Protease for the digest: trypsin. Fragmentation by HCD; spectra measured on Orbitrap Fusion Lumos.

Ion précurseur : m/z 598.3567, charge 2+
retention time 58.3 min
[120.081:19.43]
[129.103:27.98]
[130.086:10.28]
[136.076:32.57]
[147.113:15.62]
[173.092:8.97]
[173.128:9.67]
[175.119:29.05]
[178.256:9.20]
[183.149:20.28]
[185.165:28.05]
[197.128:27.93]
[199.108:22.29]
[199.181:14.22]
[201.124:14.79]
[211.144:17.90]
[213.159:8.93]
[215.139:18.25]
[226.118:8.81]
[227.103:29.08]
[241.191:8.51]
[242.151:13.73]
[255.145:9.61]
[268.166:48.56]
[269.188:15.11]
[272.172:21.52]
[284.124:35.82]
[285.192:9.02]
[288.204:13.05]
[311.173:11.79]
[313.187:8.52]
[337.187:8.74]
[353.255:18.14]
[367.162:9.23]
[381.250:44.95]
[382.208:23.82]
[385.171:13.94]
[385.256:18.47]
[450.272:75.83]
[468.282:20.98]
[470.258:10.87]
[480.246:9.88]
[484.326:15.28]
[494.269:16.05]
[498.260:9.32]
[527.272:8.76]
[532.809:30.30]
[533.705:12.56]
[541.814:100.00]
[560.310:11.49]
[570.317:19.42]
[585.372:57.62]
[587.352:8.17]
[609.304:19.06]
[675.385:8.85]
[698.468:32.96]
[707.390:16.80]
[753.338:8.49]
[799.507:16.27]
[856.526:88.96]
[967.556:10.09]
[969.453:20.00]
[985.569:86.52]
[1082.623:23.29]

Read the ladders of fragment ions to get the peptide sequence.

The uncharged mass of the precursor at m/z 598.3567 (2+) is 1194.699 Da.

y series, read from the C-terminus, beginning at water plus a proton (19.018):
y1 175.119: +156.101 = R
y2 272.172: +97.053 = P
y3 385.256: +113.084 = L/I
y4 484.326: +99.070 = V
y5 585.372: +101.046 = T
y7 799.507: +214.135 = possibly L/I + T (order not shown)
y8 856.526: +57.019 = G
y9 985.569: +129.043 = E
y10 1082.623: +97.054 = P
Delta (MH+ - last y): 113.08 = L/I

b ladder from the N-terminus, baseline proton = 1.007:
b2 211.144: +210.137 = possibly L/I + P (order not shown)
b ion 498.260: +287.116 = possibly T + W (order not shown)

Joining the ladders at b 498.260 and y 799.507: 101.05 = T
Joining the ladders at b 498.260 and y 585.372: 113.08 = L/I

matched_peptide = LPEGTITVIPR; calculated_mass = 1194.697 Da. The steps do not tell L from I, so the letters chosen there are not shown by the ladders.

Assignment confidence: 99%
Annotated peaks:
175.119  y_1
272.172  y_2
385.256  y_3
484.326  y_4
585.372  y_5
799.507  y_7
856.526  y_8
985.569  y_9
1082.623  y_10
541.814  y_10++
211.144  b_2
498.260  b_5
255.145  y_2-NH3
967.556  y_9-H2O
532.809  y_10-H2O++
480.246  b_5-H2O
183.149  a_2
173.128  internal TV-CO
185.165  internal VI-CO
197.128  internal TI-H2O
199.108  internal PE-CO
201.124  internal TV
213.159  internal VI
215.139  internal TI
227.103  internal PE
284.124  internal PEG
385.171  internal PEGT